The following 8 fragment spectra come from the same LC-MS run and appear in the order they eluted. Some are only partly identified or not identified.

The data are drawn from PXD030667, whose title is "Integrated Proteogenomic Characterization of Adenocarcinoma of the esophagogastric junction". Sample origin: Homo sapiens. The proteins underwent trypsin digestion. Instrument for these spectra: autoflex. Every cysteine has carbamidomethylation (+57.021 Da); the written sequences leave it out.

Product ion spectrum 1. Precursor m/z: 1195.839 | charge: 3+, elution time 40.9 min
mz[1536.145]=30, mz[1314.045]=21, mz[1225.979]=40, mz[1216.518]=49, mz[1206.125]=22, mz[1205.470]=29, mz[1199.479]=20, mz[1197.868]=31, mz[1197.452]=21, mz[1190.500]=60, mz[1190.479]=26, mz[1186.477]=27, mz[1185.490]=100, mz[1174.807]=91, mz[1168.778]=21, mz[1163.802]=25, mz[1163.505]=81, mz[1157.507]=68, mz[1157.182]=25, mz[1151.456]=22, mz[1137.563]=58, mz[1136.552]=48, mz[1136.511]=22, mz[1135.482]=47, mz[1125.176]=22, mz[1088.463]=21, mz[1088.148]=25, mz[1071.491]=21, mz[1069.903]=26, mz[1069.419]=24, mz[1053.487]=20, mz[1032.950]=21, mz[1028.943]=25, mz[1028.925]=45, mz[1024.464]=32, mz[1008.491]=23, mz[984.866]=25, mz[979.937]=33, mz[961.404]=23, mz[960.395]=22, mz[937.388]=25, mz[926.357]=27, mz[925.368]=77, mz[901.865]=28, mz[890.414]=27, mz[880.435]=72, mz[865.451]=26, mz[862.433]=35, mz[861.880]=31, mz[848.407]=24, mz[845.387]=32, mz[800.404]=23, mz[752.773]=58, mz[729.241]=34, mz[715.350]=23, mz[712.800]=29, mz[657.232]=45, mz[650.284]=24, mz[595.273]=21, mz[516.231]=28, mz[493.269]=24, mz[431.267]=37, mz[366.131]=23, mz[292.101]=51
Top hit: VEEAS(+79.97)PPAVQQPTDPAS(+79.97)PTVATTPEPVGS(+79.97)DAGDK
Reliability: 30%
Other contenders: VEEAS(+79.97)PPAVQQPTDPASPTVATT(+79.97)PEPVGS(+79.97)DAGDK 15%; VEEAS(+79.97)PPAVQQPTDPASPTVAT(+79.97)TPEPVGS(+79.97)DAGDK 15%; VEEAS(+79.97)PPAVQQPTDPASPT(+79.97)VATTPEPVGS(+79.97)DAGDK 10%; other 30%
Annotated peaks under the best match:
* 595.273 = b6-H3PO4
* 712.800 = y14^2
* 729.241 = y7
* 862.433 = b9-H3PO4
* 925.368 = y9
* 960.395 = b9
* 961.404 = b9 M+1
* 979.937 = y20-H3PO4^2
* 1028.925 = y20^2
* 1053.487 = y11-H3PO4
* 1088.463 = b10
* 1136.511 = y23-H3PO4^2
* 1151.456 = y11
* 1185.490 = y23^2
* 1216.518 = b11

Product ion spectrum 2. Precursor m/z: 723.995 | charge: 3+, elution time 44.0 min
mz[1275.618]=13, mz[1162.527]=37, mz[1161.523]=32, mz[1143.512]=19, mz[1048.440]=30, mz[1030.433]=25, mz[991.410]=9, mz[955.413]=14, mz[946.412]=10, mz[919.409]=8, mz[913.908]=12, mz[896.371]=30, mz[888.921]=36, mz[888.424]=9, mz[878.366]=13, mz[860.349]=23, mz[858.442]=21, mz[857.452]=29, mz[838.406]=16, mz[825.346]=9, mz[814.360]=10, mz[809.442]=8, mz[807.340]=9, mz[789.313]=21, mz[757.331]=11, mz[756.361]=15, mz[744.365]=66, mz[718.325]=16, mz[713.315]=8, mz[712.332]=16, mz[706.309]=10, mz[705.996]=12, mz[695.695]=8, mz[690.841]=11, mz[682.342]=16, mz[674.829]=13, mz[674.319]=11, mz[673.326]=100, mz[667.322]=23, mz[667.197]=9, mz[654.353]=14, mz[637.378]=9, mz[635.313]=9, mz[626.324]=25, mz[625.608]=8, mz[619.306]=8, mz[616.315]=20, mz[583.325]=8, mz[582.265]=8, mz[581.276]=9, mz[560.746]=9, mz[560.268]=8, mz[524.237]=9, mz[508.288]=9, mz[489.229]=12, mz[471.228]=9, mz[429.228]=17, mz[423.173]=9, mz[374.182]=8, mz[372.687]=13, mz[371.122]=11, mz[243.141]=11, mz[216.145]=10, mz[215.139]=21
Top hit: IQSETNQCSLISNGPS(+79.97)LEL
Reliability: 45%
Other contenders: IQSETNQCSLIS(+79.97)NGPSLEL 15%; other 40%
Annotated peaks under the best match:
* 673.326 = b6
* 718.325 = prec-NH3^3
* 878.366 = y8-H2O
* 896.371 = y8
* 1030.433 = b9-H2O
* 1048.440 = b9
* 1143.512 = b10-H2O
* 1161.523 = b10
* 1162.527 = b10 M+1

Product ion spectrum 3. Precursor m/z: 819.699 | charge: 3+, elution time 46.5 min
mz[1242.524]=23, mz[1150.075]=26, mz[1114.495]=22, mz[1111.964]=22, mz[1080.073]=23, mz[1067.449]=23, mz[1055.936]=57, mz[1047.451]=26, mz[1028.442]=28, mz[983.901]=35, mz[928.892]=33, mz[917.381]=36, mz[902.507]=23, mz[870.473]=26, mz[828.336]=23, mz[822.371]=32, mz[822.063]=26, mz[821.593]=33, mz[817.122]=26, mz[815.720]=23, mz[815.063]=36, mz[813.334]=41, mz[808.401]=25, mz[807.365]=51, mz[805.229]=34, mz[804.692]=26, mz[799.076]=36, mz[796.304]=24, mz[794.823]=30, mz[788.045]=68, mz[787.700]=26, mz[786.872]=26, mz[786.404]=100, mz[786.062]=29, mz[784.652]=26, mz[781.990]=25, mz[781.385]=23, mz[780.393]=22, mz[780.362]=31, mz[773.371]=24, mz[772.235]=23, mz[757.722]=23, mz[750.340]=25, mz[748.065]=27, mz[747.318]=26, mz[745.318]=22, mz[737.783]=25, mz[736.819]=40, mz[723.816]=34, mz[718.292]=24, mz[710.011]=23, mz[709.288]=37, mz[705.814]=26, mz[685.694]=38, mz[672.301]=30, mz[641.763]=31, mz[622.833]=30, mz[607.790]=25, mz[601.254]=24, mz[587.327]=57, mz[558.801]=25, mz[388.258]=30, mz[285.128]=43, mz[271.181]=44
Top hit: ERPQLAECEEPSIY(+79.97)SPAFPR picked at isotope +1
Reliability: 25%
Other contenders: ERPQLAECEEPSIYS(+79.97)PAFPR picked at isotope +1 5%; other 70%
Annotated peaks under the best match:
* 587.327 = y5
* 607.790 = y10^2
* 672.301 = y11^2
* 736.819 = y12^2
* 917.381 = y7
* 983.901 = b16^2
* 1028.442 = y17-H2O^2
* 1242.524 = b10

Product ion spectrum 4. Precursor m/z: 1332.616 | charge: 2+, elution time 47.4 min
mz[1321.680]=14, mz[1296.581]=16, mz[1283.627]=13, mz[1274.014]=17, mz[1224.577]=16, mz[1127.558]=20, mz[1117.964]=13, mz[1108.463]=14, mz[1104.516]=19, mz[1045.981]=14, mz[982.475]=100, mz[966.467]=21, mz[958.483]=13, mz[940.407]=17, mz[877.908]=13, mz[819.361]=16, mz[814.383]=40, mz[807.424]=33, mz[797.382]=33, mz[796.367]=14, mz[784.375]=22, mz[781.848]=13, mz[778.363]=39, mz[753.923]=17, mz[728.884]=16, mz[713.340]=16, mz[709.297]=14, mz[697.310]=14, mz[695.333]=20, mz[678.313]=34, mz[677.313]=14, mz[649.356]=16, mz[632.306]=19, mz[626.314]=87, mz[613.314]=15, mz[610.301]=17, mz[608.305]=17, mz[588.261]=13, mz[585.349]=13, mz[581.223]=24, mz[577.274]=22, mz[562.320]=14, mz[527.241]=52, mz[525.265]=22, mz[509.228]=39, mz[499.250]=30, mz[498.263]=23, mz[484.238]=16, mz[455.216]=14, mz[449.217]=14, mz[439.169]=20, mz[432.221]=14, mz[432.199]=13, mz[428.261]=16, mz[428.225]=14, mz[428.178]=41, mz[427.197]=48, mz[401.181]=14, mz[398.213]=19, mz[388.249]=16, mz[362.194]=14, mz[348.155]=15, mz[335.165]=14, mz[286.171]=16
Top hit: TPNN(+0.98)VVS(+79.97)TPAPSPDASQLASSLSSQK
Reliability: 25%
Other contenders: TPN(+0.98)NVVS(+79.97)TPAPSPDASQLASSLSSQK 15%; FGAAHVWENGARS(+79.97)NVTVRNTNQR 5%; other 55%
Annotated peaks under the best match:
* 428.178 = b4
* 499.250 = a5
* 509.228 = b5-H2O
* 525.265 = internal PNN(+0.98)VV
* 527.241 = b5
* 562.320 = y5
* 608.305 = b6-H2O
* 626.314 = b6
* 649.356 = y6
* 695.333 = b7-H3PO4
* 807.424 = y8
* 1127.558 = y23-H3PO4^2
* 1224.577 = y24-H2O^2
* 1283.627 = prec-H3PO4^2
* 1321.680 = y13

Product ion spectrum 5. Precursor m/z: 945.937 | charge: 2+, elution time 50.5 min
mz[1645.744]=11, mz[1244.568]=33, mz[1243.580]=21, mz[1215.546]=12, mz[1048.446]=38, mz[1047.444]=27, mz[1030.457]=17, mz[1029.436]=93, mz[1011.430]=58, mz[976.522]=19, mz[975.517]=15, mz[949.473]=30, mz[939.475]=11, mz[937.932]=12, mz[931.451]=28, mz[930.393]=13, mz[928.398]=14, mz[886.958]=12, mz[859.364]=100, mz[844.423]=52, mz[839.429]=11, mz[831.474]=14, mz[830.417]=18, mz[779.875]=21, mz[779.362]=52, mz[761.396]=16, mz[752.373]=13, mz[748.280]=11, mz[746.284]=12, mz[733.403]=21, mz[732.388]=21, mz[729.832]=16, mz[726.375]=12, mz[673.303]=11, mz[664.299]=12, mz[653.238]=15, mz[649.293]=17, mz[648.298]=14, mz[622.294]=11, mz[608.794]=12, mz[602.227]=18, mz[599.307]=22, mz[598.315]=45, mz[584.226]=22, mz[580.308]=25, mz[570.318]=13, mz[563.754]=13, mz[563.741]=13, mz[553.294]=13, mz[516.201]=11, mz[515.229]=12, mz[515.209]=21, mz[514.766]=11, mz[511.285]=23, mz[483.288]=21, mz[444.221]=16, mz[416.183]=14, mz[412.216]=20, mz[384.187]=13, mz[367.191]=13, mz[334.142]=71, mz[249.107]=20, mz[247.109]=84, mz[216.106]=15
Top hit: HS(+79.97)PLSSGISTPVTNVSPM
Reliability: 80%
Other contenders: HSPLS(+79.97)SGISTPVTNVSPM 15%
Protein's organism: Homo sapiens
Annotated peaks under the best match:
* 247.109 = y2
* 334.142 = y3
* 412.216 = internal PVTN
* 511.285 = internal PVTNV
* 515.209 = b4
* 515.229 = b10-H2O^2
* 563.754 = b11-H2O^2
* 584.226 = b5-H2O
* 598.315 = internal PVTNVS
* 602.227 = b5
* 622.294 = b12^2
* 648.298 = y6
* 729.832 = b14^2
* 746.284 = b7
* 761.396 = b8-H3PO4
* 779.362 = b15^2
* 844.423 = y8
* 859.364 = b8
* 928.398 = b9-H2O
* 949.473 = b10-H3PO4
* 1029.436 = b10-H2O
* 1047.444 = b10
* 1243.580 = b12

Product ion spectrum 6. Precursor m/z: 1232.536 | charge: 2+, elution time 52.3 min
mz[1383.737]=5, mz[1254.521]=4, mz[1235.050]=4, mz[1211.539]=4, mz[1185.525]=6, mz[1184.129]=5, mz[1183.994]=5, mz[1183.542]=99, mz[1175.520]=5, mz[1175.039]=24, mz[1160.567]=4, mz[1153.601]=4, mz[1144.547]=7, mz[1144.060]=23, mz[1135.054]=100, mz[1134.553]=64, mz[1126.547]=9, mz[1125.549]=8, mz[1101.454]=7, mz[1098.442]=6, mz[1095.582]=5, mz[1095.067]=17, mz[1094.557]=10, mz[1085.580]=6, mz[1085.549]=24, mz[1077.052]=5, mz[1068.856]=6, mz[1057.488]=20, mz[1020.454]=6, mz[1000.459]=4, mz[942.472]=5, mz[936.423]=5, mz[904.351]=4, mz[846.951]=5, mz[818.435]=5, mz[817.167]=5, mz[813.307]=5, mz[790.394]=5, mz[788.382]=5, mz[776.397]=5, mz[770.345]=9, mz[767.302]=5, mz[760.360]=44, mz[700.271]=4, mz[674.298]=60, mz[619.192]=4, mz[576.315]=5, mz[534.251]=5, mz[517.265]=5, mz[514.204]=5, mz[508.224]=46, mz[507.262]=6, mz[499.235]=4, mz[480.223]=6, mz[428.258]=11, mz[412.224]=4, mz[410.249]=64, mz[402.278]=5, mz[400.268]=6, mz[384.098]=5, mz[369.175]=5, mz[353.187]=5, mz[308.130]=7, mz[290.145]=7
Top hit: GRLT(+79.97)PS(+79.97)PDIIVLS(+79.97)DNEASSPR
Reliability: 75%
Other contenders: other 25%
Annotated peaks:
* 410.249 = b4-H3PO4
* 508.224 = b4
* 517.265 = y5
* 674.298 = b6-H3PO4
* 760.360 = y7
* 1020.454 = y18-H3PO4^2
* 1057.488 = y10-H3PO4
* 1183.542 = prec-H3PO4^2
* 1254.521 = y11

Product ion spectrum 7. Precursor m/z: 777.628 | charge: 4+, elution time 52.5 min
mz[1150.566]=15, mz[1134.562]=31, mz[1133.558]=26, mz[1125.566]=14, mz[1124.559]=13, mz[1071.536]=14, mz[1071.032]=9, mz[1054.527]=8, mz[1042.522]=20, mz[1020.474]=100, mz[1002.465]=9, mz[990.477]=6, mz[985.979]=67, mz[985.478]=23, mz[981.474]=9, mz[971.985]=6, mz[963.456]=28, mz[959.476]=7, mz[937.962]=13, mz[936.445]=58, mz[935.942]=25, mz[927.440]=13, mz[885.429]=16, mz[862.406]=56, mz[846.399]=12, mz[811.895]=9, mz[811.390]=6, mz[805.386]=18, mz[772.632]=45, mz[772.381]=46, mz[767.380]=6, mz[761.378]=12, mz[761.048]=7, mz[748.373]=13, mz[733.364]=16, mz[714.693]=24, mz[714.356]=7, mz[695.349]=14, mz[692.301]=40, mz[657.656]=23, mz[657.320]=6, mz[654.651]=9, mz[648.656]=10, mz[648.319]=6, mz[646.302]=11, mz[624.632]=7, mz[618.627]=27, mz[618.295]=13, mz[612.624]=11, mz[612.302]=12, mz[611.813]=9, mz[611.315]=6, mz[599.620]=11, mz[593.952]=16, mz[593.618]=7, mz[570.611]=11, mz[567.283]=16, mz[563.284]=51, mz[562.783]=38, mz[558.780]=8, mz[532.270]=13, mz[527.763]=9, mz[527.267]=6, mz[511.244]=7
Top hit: unidentified

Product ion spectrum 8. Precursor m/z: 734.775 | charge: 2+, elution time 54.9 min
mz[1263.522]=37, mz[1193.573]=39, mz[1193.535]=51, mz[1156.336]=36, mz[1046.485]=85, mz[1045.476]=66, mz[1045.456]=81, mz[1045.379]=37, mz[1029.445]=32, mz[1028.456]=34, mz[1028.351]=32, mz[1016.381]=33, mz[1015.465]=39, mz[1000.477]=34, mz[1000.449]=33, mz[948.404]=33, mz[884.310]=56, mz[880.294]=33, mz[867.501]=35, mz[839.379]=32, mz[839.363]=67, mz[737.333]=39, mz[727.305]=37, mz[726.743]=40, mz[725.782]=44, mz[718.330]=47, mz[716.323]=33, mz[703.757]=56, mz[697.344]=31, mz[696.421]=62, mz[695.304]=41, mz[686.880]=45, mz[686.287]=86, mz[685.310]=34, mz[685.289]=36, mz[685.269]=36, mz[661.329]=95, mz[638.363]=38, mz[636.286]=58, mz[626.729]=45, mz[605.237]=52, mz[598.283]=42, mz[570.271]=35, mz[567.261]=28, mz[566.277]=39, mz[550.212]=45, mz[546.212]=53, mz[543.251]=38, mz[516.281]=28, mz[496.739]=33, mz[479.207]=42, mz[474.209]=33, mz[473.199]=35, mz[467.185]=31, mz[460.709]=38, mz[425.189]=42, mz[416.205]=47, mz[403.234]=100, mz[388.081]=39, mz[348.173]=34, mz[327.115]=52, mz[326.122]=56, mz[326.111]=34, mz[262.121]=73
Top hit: NFSNS(+79.97)PGPYVFC
Reliability: 65%
Other contenders: other 35%
Annotated peaks:
* 262.121 = b2
* 326.122 = y2
* 425.189 = y3
* 685.310 = y5
* 686.287 = b7-H3PO4
* 725.782 = prec-H2O^2
* 839.379 = y7
* 1045.476 = b10-H3PO4
* 1046.485 = b10-H3PO4 M+1